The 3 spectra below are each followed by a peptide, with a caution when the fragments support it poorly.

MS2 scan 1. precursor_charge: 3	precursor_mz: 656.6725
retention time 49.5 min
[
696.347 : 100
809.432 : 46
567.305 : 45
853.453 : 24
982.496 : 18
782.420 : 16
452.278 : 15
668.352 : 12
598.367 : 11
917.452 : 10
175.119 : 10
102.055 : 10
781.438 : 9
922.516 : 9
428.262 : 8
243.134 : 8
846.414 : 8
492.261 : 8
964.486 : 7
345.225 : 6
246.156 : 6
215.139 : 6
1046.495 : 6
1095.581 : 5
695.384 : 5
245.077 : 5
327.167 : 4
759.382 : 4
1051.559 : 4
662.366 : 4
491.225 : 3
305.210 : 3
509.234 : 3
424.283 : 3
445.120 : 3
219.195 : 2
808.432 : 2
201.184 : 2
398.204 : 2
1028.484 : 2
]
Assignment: [iTRAQ8plex]-FDEILEASD[Dehydrated]GIM[Oxidation]VAR
Probability correct: 70%
Next best: [iTRAQ8plex]-FDEILEAS[Dehydrated]DGIM[Oxidation]VAR (20%)
The fragments leave the site open.
Fragment annotation, taking the likeliest candidate:
175.119 → y(1)
246.156 → y(2)
345.225 → y(3)
492.261 → y(4)
662.366 → y(6)
759.382 → y(7)
846.414 → y(8)
917.452 → y(9)
1046.495 → y(10)
452.278 → b(1)
567.305 → b(2)
696.347 → b(3)
809.432 → b(4)
922.516 → b(5)
1051.559 → b(6)
428.262 → y(4)-CH4SO
598.367 → y(6)-CH4SO
695.384 → y(7)-CH4SO
782.420 → y(8)-CH4SO
853.453 → y(9)-CH4SO
982.496 → y(10)-CH4SO
1028.484 → y(10)-H2O
1095.581 → y(11)-CH4SO
424.283 → a(1)
668.352 → a(3)
781.438 → a(4)
215.139 → int. EI-CO
243.134 → int. EI
245.077 → int. DE
102.055 → immonium E
305.210 → whole tag

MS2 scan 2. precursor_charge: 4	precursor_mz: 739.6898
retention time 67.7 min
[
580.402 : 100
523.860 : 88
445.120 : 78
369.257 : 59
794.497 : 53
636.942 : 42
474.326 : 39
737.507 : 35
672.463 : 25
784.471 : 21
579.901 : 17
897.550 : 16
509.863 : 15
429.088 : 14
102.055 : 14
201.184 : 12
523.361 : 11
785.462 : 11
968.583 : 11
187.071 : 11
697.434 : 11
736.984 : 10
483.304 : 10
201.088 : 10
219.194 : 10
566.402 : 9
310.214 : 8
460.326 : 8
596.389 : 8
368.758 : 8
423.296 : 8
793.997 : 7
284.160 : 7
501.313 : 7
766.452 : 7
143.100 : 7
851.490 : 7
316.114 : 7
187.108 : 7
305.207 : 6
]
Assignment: [iTRAQ8plex]-K[iTRAQ8plex]PLVIIAEDVDGEALST[Dehydrated]LVLNR
Probability correct: 60%
Next best: [iTRAQ8plex]-K[iTRAQ8plex]PLVIIAEDVDGEALS[Dehydrated]TLVLNR (10%)
The fragments leave the site open.
Fragment annotation, taking the likeliest candidate:
501.313 → y(4)
697.434 → y(6)
784.471 → y(7)
897.550 → y(8)
968.583 → y(9)
737.507 → b(1)
369.257 → b(1)++
474.326 → b(3)++
523.860 → b(4)++
580.402 → b(5)++
636.942 → b(6)++
672.463 → b(7)++
736.984 → b(8)++
794.497 → b(9)++
483.304 → y(4)-H2O
766.452 → y(7)-H2O
187.071 → int. GE
201.088 → int. AE
284.160 → int. LST[Dehydrated]
310.214 → int. PLV
316.114 → int. AED
423.296 → int. PLVI
102.055 → immonium E
305.207 → whole tag
785.462 → y(7) iso1

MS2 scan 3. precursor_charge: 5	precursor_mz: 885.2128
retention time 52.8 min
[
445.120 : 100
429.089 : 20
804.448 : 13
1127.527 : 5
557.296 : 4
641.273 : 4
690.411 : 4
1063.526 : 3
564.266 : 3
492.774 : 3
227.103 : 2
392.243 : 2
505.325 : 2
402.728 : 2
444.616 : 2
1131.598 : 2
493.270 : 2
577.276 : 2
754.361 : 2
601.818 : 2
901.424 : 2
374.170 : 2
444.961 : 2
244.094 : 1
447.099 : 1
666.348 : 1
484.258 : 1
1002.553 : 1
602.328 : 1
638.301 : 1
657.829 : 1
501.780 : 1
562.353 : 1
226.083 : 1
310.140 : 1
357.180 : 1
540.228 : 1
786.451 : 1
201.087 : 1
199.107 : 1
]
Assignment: [iTRAQ8plex]-SLGQNPTEAELQDM[Oxidation]INEVDADGNGTIDFPEFLTMM[Dioxidation]AR
Probability correct: 25%
Next best: [iTRAQ8plex]-SLGQNPTEAELQDM[Oxidation]INEVDADGNGTIDFPEFLTM[Dioxidation]MAR (15%)
The fragments leave the site open.
Fragment annotation, taking the likeliest candidate:
540.228 → y(4)
641.273 → y(5)
754.361 → y(6)
901.424 → y(7)
1127.527 → y(9)
564.266 → y(9)++
392.243 → b(1)
505.325 → b(2)
562.353 → b(3)
690.411 → b(4)
804.448 → b(5)
1002.553 → b(7)
1131.598 → b(8)
786.451 → b(5)-H2O
244.094 → int. ADG
357.180 → int. LQD
374.170 → int. FPE

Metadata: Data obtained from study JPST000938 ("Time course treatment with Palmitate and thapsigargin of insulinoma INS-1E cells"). The sample was sourced from Rattus rattus. Proteolysis was carried out with trypsin. Fragmentation was carried out by HCD, with LTQ Orbitrap Velos as the instrument.